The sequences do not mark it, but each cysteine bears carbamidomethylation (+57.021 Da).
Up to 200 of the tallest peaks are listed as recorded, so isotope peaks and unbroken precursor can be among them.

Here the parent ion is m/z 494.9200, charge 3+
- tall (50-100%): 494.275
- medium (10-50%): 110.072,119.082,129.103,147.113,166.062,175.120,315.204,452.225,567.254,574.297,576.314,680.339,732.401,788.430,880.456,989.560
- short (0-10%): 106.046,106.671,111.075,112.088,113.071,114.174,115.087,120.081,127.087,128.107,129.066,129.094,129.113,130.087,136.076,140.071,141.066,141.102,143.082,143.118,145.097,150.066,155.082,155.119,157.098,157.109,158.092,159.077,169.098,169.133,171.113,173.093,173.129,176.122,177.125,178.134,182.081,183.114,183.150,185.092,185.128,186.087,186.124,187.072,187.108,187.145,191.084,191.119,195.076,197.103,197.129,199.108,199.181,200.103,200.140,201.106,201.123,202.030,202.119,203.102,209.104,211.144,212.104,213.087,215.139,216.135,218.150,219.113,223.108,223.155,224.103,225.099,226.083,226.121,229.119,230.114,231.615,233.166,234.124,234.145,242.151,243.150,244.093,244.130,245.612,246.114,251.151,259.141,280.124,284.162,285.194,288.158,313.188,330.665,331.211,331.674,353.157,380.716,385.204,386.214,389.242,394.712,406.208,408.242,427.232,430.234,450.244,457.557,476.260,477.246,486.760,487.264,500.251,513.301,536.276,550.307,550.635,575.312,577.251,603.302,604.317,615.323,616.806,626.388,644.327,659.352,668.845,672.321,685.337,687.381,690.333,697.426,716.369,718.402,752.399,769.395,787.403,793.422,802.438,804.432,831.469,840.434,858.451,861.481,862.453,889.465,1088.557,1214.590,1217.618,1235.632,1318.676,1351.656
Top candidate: IHGASHSLLDYNR
How sure: high, 99%
Close rivals: none close
Modified residues: none | Formula: C64H99N21O20 | Precursor error: +0.4 ppm | Explained intensity: 24% | Bonds covered: 8 of 12 | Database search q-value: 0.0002 | Source protein: Aspartyl/glutamyl-tRNA(Asn/Gln) amidotransferase subunit B (gatB, A0ABY3YYM5) | Taxon: Streptomyces rimosus | Order not shown by the fragments: G3-H6, Y11-N12
Annotated peaks: [(110.072, "H immonium"), (111.075, "H immonium 13C"), (112.088, "R-NH3 immonium"), (129.113, "R immonium"), (136.076, "Y immonium"), (157.109, "y1-H2O"), (158.092, "y1-NH3"), (175.120, "y1"), (176.122, "y1 13C"), (223.155, "a2"), (251.151, "b2"), (353.157, "int. HGAS"), (452.225, "y3"), (500.251, "y8-H2O²⁺"), (567.254, "y4"), (603.302, "b6"), (616.806, "y11²⁺"), (672.321, "b7-H2O"), (680.339, "y5"), (685.337, "y12²⁺"), (690.333, "b7"), (793.422, "y6"), (880.456, "y7"), (1214.590, "y11-H2O"), (1351.656, "y12-H2O")]

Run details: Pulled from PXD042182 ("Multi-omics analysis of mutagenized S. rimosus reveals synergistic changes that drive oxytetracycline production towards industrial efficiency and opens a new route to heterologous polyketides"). The sample comes from Streptomyces rimosus subsp. rimosus. Conditions of this sample: material: cells. The protease here was trypsin. MS/MS acquired on Q Exactive HF. Fragment m/z values are singly charged equivalents where a charge could be assigned, and as recorded otherwise.